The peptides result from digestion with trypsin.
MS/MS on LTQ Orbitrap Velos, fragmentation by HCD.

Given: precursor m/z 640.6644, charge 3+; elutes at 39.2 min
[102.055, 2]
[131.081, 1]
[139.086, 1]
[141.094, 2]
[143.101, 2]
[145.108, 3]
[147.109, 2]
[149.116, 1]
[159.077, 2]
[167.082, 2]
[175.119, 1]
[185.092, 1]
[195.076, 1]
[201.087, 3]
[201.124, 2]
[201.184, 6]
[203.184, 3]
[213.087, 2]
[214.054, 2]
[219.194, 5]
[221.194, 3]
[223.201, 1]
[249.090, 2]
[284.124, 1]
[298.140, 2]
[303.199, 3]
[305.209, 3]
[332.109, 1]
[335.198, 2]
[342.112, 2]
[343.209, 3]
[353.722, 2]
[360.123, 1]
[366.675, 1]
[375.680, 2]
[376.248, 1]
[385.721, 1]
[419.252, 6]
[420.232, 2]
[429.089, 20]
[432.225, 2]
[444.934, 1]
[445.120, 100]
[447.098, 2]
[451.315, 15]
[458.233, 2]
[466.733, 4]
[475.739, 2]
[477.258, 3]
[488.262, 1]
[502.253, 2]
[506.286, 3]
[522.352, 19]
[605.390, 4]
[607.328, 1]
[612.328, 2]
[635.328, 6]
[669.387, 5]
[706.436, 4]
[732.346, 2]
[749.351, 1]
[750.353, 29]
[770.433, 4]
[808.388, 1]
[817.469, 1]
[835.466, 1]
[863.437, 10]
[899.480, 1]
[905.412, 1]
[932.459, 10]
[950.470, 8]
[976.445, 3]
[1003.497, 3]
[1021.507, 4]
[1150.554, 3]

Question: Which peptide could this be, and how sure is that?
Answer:
1. (itraq8)-NSEDLSAETM(ox)AK(itraq8) (99%)

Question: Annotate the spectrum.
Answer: 451.32 -> y1 +K(itraq8), 522.35 -> y2 +A, 669.39 -> y3 +M(ox), 335.20 -> y3²⁺, 770.43 -> y4 +T, 385.72 -> y4²⁺, 899.48 -> y5 +E, 419.25 -> b1 +(itraq8)-N, 506.29 -> b2 +S, 635.33 -> b3 +E, 750.35 -> b4 +D, 863.44 -> b5 +L, 950.47 -> b6 +S, 1021.51 -> b7 +A, 1150.55 -> b8 +E, 605.39 -> y3-CH4SO, 303.20 -> y3-CH4SO²⁺, 706.44 -> y4-CH4SO, 353.72 -> y4-CH4SO²⁺, 732.35 -> b4-H2O, 932.46 -> b6-H2O, 1003.50 -> b7-H2O, 607.33 -> a3, 332.11 -> int. SED, 102.06 -> imm E, 305.21 -> tag ion

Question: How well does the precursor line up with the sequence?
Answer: That is an error of -2.8 ppm, since the calculated m/z is 640.6662.

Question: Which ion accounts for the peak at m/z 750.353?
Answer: m/z 750.353 is labelled b4, which refers to the first 4 residues (NSED), charge 1+.

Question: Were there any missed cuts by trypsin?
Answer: None.